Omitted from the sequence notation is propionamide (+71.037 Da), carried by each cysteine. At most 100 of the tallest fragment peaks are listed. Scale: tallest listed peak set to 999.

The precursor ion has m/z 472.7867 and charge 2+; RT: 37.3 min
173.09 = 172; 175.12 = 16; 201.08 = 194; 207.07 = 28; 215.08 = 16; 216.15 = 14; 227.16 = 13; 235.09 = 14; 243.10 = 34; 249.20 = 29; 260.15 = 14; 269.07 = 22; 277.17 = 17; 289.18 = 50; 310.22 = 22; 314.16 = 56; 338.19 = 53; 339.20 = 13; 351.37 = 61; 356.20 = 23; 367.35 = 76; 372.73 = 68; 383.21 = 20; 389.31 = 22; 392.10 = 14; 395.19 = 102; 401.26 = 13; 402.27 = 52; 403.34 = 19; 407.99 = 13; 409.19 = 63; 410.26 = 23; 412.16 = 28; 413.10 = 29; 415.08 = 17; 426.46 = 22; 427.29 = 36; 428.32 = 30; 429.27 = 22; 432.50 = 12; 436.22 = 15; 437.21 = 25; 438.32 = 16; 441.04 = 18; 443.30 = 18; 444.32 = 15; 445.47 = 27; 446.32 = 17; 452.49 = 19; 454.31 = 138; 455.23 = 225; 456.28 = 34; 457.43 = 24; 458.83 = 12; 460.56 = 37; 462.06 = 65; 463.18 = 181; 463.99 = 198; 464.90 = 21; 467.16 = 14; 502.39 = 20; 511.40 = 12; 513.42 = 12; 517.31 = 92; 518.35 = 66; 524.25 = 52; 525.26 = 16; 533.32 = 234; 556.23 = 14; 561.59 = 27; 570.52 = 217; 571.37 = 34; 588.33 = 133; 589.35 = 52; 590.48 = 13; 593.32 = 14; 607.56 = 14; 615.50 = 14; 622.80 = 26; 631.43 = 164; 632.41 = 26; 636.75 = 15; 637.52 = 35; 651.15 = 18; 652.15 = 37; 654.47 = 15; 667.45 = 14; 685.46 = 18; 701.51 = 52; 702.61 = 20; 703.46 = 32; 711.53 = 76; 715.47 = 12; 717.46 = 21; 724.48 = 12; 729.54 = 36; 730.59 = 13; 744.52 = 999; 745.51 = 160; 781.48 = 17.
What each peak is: y3 +EIK (389.31); y5 +IE (631.43); y6 +I (744.52); b2 +TV (201.08); b4 +II (427.29); a2 (173.09); precursor-H2O²⁺ (463.99); y5 iso1 (632.41); y6 iso1 (745.51)
Match: TVIIEEIK, probability 98%
Mods: none
Explained intensity: 36%
Bond coverage: 4 of 7
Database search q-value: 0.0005
Neutral mass: 943.559 Da
Stretches of unproven order: T1-V2, E6-K8

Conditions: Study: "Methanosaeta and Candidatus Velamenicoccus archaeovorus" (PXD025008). Differential ultracentrifugation (10 000 S and 100 S), protein extraction, SDS-PAGE with 10 slices per lane, in-gel trypsin digestion, C18 ZipTip cleanup, Easy-nLC II nano-HPLC with LTQ Orbitrap Velos MS/MS. The digestion used trypsin. Peptides were fragmented with CID and the spectra were recorded on LTQ Orbitrap Velos. Low-resolution MS/MS; allow 0.5 m/z on fragment masses.